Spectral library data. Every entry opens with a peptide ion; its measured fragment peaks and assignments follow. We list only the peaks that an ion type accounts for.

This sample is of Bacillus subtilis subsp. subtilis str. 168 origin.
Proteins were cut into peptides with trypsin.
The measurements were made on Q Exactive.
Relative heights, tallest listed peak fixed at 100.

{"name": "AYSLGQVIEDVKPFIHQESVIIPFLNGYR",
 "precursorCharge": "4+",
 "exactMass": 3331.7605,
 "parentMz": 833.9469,
 "peaks": {"101.071": [4, "imm(Q)"], "110.072": [7, "imm(H)"], "120.081": [12, "imm(F)"], "136.076": [91, "imm(Y)"], "171.113": [3, "LG internal"], "173.129": [18, "SL-28 internal"], "175.119": [4, "y1"], "186.088": [17, "GQ internal"], "200.139": [2, "QV-28 internal"], "201.124": [16, "SL internal"], "207.113": [92, "a2"], "213.160": [3, "VI internal"], "217.133": [7, "PF-28 internal"], "228.134": [3, "QV internal"], "235.108": [31, "b2"], "245.128": [7, "PF internal"], "285.156": [14, "GQV internal"], "299.172": [5, "LGQ internal"], "304.130": [18, "b3-18"], "322.140": [18, "b3"], "358.211": [3, "PFI internal"], "386.202": [8, "SLGQ internal"], "398.240": [4, "LGQV internal"], "417.214": [3, "b4-18"], "509.250": [7, "y4"], "622.333": [9, "y5"], "769.389": [9, "y6"], "866.452": [100, "y7"], "979.533": [18, "y8"], "1063.042": [2, "b19-17(2+)"], "1079.573": [5, "y18(2+)"], "1092.629": [12, "y9"], "1191.676": [6, "y10"], "1278.716": [13, "y11"], "1407.745": [3, "y12"], "1535.835": [2, "y13"], "2030.084": [10, "y17"], "2501.300": [12, "y21"], "2614.387": [10, "y22"], "2898.538": [2, "y25"]}}
Confidence in the match: firm, 99%